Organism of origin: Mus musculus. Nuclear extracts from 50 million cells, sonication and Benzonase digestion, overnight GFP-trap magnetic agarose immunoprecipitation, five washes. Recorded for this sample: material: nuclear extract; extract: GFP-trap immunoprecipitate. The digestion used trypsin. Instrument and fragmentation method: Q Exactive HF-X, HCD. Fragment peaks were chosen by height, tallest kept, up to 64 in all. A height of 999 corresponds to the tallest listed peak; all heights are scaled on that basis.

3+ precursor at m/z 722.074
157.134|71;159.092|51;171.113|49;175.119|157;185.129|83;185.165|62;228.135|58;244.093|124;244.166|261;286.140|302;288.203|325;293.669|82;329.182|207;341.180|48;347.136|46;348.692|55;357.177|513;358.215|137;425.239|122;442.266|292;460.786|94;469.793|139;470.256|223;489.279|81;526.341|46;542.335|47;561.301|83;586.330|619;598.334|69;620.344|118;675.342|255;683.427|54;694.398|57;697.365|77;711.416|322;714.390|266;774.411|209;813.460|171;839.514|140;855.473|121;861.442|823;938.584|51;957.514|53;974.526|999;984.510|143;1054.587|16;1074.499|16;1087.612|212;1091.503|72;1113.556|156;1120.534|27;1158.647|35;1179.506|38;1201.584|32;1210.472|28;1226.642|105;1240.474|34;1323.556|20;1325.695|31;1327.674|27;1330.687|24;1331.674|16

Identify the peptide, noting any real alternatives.
QARELIKVLEEANQAINPK
Probability correct: 0.99
Runners-up: none

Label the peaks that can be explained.
ion	m/z
y2	244.166
y3-17	341.180
y3	358.215
b8-18^2	460.786
b8^2	469.793
b9^2	526.341
y5	542.335
b5	598.334
a6	683.427
b6-17	694.398
b6	711.416
b7	839.514
y8	855.473
b8	938.584
y9	984.510
y10	1113.556
y11	1226.642
y12	1325.695
Probable second peptide in the scan: LGDAILSVNGTDLR/2 at m/z 722.39, with b2 171.113, y1 175.119, b3 286.140, y2 288.203, b4 357.177, y5 561.301, y6 675.342, y7 774.411, y8 861.442, y9 974.526, y10 1087.612, y11 1158.647